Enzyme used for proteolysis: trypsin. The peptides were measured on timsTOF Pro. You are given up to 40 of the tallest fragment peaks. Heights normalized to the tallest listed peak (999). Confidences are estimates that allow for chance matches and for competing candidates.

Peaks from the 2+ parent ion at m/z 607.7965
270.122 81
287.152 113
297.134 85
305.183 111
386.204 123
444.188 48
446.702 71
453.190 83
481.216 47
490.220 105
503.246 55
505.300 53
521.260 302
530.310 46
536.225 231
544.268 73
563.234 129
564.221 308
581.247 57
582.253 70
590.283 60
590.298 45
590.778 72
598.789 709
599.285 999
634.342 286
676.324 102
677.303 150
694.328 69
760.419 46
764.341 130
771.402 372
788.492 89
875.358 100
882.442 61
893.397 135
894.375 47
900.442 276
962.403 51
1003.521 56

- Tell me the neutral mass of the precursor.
  The value is 1213.578 Da, the product of (m/z − 1.00728) and 2.

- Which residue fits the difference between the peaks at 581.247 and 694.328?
  Difference 113.081, in line with leucine or isoleucine (L/I) (residue mass 113.084).

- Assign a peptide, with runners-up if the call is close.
  QWEHISESAK - 0.99

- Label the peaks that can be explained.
  a2 (287.15); b2-H2O (297.13); y3 (305.18); y7++ (386.20); b3 (444.19); b7-H2O++ (446.70); int. WEH (453.19); b8-H2O++ (490.22); y5-H2O (503.25); y5 (521.26); b4-H2O (563.23); b4-NH3 (564.22); b4 (581.25); p-H2O++ (598.79); p-NH3++ (599.29); y6 (634.34); b5-H2O (676.32); b5-NH3 (677.30); b5 (694.33); b6-NH3 (764.34); y7 (771.40); y8-H2O (882.44); y8 (900.44)

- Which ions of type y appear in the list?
  y3, y5, y6, y7 and y8.

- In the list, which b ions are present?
  b3, b4 and b5.